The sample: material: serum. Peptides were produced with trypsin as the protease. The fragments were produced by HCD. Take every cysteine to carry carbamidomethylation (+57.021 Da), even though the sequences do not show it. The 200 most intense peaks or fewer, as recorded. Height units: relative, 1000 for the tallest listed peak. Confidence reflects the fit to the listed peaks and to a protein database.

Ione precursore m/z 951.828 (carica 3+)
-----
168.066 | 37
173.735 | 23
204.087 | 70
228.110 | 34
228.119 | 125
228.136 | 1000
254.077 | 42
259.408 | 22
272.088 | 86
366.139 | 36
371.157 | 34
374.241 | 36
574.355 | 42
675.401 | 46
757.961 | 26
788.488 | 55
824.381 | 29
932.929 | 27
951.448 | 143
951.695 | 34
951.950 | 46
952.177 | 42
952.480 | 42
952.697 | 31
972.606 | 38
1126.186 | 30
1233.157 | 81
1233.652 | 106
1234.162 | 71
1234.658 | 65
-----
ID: DSSVPNTGTARMVETTAYALLTSLNLK
Reliability: 90%
Elemental formula: C122H205N33O43S
Bonds covered: 7 of 26
Residues the ladder does not order: D1-V4, P5-T16, A17-Y18, A19-L20, S23-L24, N25-K27
Assigned peaks:
272.09  b3-H2O
371.16  b4-H2O
374.24  y3
574.36  y5
675.40  y6
788.49  y7
824.38  b16^2+
932.93  b18-NH3^2+
972.61  y9
1233.16  y23^2+
1233.65  y23^2+ M+1
1234.16  y23^2+ M+2
1234.66  y23^2+ M+3